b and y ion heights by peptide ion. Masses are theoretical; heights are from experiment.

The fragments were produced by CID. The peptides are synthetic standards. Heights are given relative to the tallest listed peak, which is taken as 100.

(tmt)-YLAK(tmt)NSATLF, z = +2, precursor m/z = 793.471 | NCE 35
<peaks>
(393.234, 6) <b1>
(506.318, 7) <b2>
(524.831, 11) <b5^2>
(568.347, 17) <b6^2>
(577.355, 4) <b3>
(603.866, 38) <b7^2>
(654.390, 100) <b8^2>
(710.932, 69) <b9^2>
(934.613, 4) <b4>
(1009.588, 5) <y7>
(1048.656, 3) <b5>
(1080.625, 7) <y8>
(1135.688, 2) <b6>
(1193.709, 7) <y9>
(1206.725, 4) <b7>
(1307.772, 2) <b8>
</peaks>

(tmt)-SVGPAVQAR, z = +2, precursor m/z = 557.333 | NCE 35
<peaks>
(175.119, 16) <y1>
(246.156, 8) <y2>
(317.202, 46) <b1>
(374.215, 4) <y3>
(399.235, 3) <y8^2>
(416.271, 41) <b2>
(473.283, 43) <y4>
(544.320, 3) <y5>
(570.345, 1) <b4>
(641.373, 100) <y6>
(698.394, 76) <y7>
(740.450, 64) <b6>
(797.463, 48) <y8>
(868.509, 42) <b7>
(939.546, 34) <b8>
</peaks>

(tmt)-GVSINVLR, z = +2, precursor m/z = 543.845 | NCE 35
<peaks>
(175.119, 33) <y1>
(287.192, 12) <b1>
(288.203, 5) <y2>
(386.260, 17) <b2>
(387.271, 4) <y3>
(400.753, 10) <y7^2>
(473.292, 20) <b3>
(501.314, 7) <y4>
(586.376, 18) <b4>
(614.398, 5) <y5>
(700.419, 86) <b5>
(701.430, 55) <y6>
(799.488, 100) <b6>
(800.499, 32) <y7>
(912.572, 86) <b7>
</peaks>

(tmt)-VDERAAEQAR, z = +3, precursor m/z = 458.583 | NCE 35
<peaks>
(175.119, 4) <y1>
(246.156, 1) <y2>
(329.239, 4) <b1>
(365.208, 3) <b4^2>
(374.215, 5) <y3>
(401.220, 23) <y7^2>
(436.245, 3) <b6^2>
(444.266, 96) <b2>
(465.741, 100) <y8^2>
(500.767, 3) <b7^2>
(503.257, 3) <y4>
(523.255, 1) <y9^2>
(564.796, 3) <b8^2>
(573.308, 3) <b3>
(574.294, 4) <y5>
(600.315, 5) <b9^2>
(645.331, 6) <y6>
</peaks>

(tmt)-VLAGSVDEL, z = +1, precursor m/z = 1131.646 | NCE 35
<peaks>
(329.239, 5) <b1>
(442.323, 16) <b2>
(513.360, 19) <b3>
(570.381, 11) <b4>
(657.413, 26) <b5>
(756.482, 20) <b6>
(803.415, 5) <y8>
(871.509, 100) <b7>
(1000.551, 68) <b8>
</peaks>

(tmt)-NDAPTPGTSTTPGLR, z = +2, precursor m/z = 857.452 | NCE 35
<peaks>
(344.213, 10) <b1>
(345.224, 2) <y3>
(442.277, 10) <y4>
(459.240, 100) <b2>
(530.277, 32) <b3>
(543.325, 3) <y5>
(592.817, 9) <y12^2>
(627.330, 5) <b4>
(628.336, 1) <y13^2>
(644.373, 3) <y6>
(685.849, 1) <y14^2>
(728.378, 22) <b5>
(731.405, 5) <y7>
(825.430, 39) <b6>
(832.452, 2) <y8>
(882.452, 1) <b7>
(889.474, 1) <y9>
(983.500, 3) <b8>
(986.527, 30) <y10>
(1070.532, 2) <b9>
(1087.574, 4) <y11>
(1171.579, 3) <b10>
(1184.627, 62) <y12>
(1255.664, 83) <y13>
(1272.627, 11) <b11>
(1370.691, 7) <y14>
(1539.785, 7) <b14>
</peaks>

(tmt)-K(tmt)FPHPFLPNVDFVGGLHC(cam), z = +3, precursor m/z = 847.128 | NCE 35
<peaks>
(294.218, 1) <b1^2>
(316.107, 17) <y2>
(367.752, 6) <b2^2>
(416.278, 2) <b3^2>
(429.191, 2) <y3>
(484.808, 54) <b4^2>
(486.213, 12) <y4>
(533.334, 7) <b5^2>
(543.234, 15) <y5>
(559.258, 2) <y10^2>
(587.428, 12) <b1>
(606.868, 68) <b6^2>
(607.785, 15) <y11^2>
(642.303, 9) <y6>
(663.410, 100) <b7^2>
(664.327, 18) <y12^2>
(711.937, 6) <b8^2>
(734.497, 19) <b2>
(737.861, 1) <y13^2>
(768.958, 16) <b9^2>
(786.387, 16) <y14^2>
(789.371, 31) <y7>
(818.492, 39) <b10^2>
(831.549, 5) <b3>
(876.006, 87) <b11^2>
(903.443, 3) <y16^2>
(904.398, 10) <y8>
(949.540, 38) <b12^2>
(968.608, 55) <b4>
(976.977, 2) <y17^2>
(999.074, 47) <b13^2>
(1003.467, 6) <y9>
(1027.585, 17) <b14^2>
(1056.096, 72) <b15^2>
(1065.661, 2) <b5>
(1112.638, 100) <b16^2>
(1117.510, 3) <y10>
(1181.167, 5) <b17^2>
(1212.729, 4) <b6>
(1214.562, 58) <y11>
(1325.813, 13) <b7>
(1327.646, 11) <y12>
(1474.715, 2) <y13>
(1536.909, 2) <b9>
(1571.767, 13) <y14>
</peaks>

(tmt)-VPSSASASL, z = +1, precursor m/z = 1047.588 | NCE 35
<peaks>
(329.239, 5) <b1>
(377.203, 1) <y4>
(513.323, 2) <b3>
(535.272, 1) <y6>
(600.355, 4) <b4>
(671.393, 6) <b5>
(719.357, 100) <y8>
(758.425, 6) <b6>
(829.462, 11) <b7>
(916.494, 12) <b8>
</peaks>